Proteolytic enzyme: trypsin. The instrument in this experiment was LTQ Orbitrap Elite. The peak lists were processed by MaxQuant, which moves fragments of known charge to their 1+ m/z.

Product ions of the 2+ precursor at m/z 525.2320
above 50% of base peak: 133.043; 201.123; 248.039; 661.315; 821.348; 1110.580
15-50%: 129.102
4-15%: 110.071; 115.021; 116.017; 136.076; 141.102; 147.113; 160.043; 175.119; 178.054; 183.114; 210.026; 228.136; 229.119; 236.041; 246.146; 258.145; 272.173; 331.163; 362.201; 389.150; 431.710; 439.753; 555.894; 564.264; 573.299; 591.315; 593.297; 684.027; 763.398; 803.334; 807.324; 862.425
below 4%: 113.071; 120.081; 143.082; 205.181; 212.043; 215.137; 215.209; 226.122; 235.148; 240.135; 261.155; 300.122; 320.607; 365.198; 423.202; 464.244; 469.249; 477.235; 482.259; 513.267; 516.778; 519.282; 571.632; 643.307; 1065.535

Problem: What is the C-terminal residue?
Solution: Lysine (K)

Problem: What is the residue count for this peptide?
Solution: 9 residues long.

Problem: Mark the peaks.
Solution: 147.113: y1 +K, 261.155: y2 +N, 362.201: y3 +T, 477.235: y4 +D, 564.264: y5 +S, 661.315: y6 +P, 331.163: y6²⁺, 821.348: y7 +C(cam), 229.119: b2 +DL, 389.150: b3 +C(cam), 129.102: y1-H2O, 643.307: y6-H2O, 803.334: y7-H2O, 201.123: a2, 300.122: int(PSD), 133.043: imm. C(cam)

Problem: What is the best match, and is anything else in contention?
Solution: DLC(cam)PSDTNK
Conf.: very high

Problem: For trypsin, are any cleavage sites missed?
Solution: Missed cleavages: none.

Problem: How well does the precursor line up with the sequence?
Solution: The error is -0.1 ppm relative to the theoretical m/z of 525.2320.

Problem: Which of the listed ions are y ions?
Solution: y1, y2, y3, y4, y5, y6 and y7.